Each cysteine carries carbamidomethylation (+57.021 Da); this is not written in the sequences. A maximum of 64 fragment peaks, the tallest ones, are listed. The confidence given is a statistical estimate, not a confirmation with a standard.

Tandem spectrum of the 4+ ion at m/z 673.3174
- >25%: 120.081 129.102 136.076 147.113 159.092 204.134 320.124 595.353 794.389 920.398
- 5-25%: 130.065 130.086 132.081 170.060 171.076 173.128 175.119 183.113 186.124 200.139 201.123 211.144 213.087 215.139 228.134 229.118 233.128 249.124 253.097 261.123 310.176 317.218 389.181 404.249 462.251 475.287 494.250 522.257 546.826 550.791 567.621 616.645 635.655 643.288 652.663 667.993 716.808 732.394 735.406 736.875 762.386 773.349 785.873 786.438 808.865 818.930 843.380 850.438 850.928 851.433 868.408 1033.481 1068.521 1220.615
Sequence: WM(ox)NVGHEDDELKPYVEPLPDYK
Estimated confidence: 0.60
Annotated peaks: y1-H2O = 129.102, W immonium = 159.092, y1 = 147.113, Y immonium = 136.076, y1-NH3 = 130.086, y4 = 522.257, y2 = 310.176, y6 = 732.394, y10 = 1220.615

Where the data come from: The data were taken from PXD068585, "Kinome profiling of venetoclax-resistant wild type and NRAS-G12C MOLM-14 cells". The sample was obtained from Homo sapiens. Enzymatic digestion was performed using trypsin. Measured on Q Exactive HF (HCD).